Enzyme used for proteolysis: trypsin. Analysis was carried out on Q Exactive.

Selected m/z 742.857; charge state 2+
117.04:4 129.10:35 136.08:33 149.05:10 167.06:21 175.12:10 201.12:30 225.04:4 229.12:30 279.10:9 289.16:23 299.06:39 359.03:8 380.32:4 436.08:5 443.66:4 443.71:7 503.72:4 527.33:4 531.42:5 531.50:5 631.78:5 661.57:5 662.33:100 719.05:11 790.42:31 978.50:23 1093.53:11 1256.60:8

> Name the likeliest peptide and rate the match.
VEYDSTKPFENR (prob. 99%)

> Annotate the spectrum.
136.08: Y immonium
175.12: y1
201.12: a2
229.12: b2
279.10: internal-YD
289.16: y2
662.33: y5
790.42: y6
978.50: y8
1093.53: y9
1256.60: y10

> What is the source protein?
5'-Nucleotidase C-terminal domain-containing protein (HMPREF9195_01411, A0AA87NRB0, Treponema medium), residues 449 to 460.

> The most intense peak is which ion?
The ion observed at m/z 662.33 is y5. It represents the last 5 residues (PFENR), charge 1+.

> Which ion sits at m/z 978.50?
It is y8 at m/z 978.50: the last 8 residues (STKPFENR), charge 1+.

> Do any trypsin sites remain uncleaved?
It has none.